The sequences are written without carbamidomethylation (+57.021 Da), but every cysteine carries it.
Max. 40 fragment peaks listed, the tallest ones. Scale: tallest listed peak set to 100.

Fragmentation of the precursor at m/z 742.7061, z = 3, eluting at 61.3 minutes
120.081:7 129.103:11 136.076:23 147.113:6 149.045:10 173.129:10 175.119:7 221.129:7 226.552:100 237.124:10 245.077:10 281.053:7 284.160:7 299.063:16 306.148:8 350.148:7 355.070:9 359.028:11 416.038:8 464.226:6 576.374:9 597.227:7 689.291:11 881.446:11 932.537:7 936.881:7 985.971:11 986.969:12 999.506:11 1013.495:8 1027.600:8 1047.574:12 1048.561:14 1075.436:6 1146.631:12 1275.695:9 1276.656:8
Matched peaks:
m/z 147.113: y(1)
m/z 576.374: y(5)
m/z 932.537: y(8)
m/z 1047.574: y(9)
m/z 1146.631: y(10)
m/z 1275.695: y(11)
m/z 881.446: y(15)++
m/z 1013.495: y(17)++
m/z 129.103: y(1)-H2O
m/z 284.160: b(3)-H2O
m/z 173.129: a(2)
m/z 136.076: Imm-Y
Proposed sequence: ISTYLDEEEVDEQVSTLKK
Confidence: 0.90
Modified residues: none | Molecular formula: C96H156N22O38 | Calculated mass: 2225.0951 Da | Matched intensity: 28% | Bonds covered: 8 of 18

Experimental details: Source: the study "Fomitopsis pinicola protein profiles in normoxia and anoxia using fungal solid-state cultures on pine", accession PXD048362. Sample species: Fomitopsis pinicola. Protein cleavage by trypsin. Acquisition was done on Orbitrap Exploris 480.